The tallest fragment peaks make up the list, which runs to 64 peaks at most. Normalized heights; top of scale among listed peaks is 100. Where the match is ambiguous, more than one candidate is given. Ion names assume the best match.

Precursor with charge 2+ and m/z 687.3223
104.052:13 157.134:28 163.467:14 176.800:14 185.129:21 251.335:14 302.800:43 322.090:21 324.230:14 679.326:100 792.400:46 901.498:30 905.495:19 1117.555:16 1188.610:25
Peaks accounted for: 679.326 -> y5+ | 792.400 -> y6+ | 905.495 -> y7+ | 322.090 -> b3+ | 324.230 -> internal LLP | 104.052 -> imm(M)
Proposed sequence: TAC[Methylthio]FLLPMFER, 90%
Molecular formula: C62H96N14O15S3
Calculated mass: 1372.6342 Da
Matched intensity: 51%
Bond coverage: 4 of 10
Source protein: ATP-dependent RNA helicase DDX54 (DDX54, Q8TDD1)
Location: 147-157
Residues whose order the peaks leave open: T1-C3, P7-R11

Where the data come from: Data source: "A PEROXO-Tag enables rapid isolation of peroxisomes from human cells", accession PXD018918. Source organism: Homo sapiens. Sample conditions: strain: HEK293T; material: whole-cell lysate; extract: none (whole-cell digest); pool: Control-PEROXO and HA-PEROXO cells combined, high pH fractionated. Enzyme used for proteolysis: trypsin. Spectra were acquired on Q Exactive HF-X.